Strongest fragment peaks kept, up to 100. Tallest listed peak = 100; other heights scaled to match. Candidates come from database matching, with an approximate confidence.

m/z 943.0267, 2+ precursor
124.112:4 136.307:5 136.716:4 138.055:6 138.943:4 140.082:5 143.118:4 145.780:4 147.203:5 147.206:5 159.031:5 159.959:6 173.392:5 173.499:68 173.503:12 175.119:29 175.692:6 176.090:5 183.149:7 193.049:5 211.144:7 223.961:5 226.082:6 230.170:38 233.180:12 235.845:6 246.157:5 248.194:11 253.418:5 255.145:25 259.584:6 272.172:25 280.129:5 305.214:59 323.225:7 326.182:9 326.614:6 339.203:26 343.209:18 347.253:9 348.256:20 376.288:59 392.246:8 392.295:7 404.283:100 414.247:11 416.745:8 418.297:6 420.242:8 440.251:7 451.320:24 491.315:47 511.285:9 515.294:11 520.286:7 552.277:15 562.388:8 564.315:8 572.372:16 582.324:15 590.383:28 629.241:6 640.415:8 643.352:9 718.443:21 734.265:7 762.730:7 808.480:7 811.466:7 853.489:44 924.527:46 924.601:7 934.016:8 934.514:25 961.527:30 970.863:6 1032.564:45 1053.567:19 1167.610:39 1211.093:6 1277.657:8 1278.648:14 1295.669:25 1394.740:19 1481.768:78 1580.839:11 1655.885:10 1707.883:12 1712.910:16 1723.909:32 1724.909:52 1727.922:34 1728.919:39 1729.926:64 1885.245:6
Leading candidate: [TMTpro]-VSVQNEAPLQTAAPR [0.99]
Modifications: a TMTpro tag on the N-terminus
Elemental formula: C75[13C]7H138N22[15N]2O26
Calculated mass: 1884.0390 Da
Error: -0.1 ppm
Matched intensity: 57%
Cleavages seen: 13 of 14
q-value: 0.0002
Source protein: Cadherin-15 (Cdh15, Q75NI5)
Residues: 339-353
Protein's organism: Rattus norvegicus
Order taken from the database: P8-L9
Matched peaks:
y1 +R: 175.119
y2 +P: 272.172
y3 +A: 343.209
y4 +A: 414.247
y5 +T: 515.294
y6 +Q: 643.352
y8 +PL: 853.489
y9 +A: 924.527
y10 +E: 1053.567
y11 +N: 1167.610
y12 +Q: 1295.669
y13 +V: 1394.740
y14 +S: 1481.768
b1 +[TMTpro]-V: 404.283
b2 +S: 491.315
b3 +V: 590.383
b4 +Q: 718.443
b6 +NE: 961.527
b7 +A: 1032.564
y2-17: 255.145
y3-17: 326.182
y12-18: 1277.657
y12-17: 1278.648
b3-18: 572.372
a1: 376.288
a3: 562.388
prec-18^2: 934.016
prec-17^2: 934.514
internal PL-28: 183.149
internal PL: 211.144
internal PLQ: 339.203
internal PLQT: 440.251
internal PLQTA: 511.285
internal PLQTAA: 582.324
tag ion: 305.214

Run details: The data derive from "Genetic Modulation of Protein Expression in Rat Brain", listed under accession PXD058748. Species of origin: Rattus norvegicus. The enzyme used for digestion was trypsin. How were the spectra acquired? On Orbitrap Fusion, using HCD.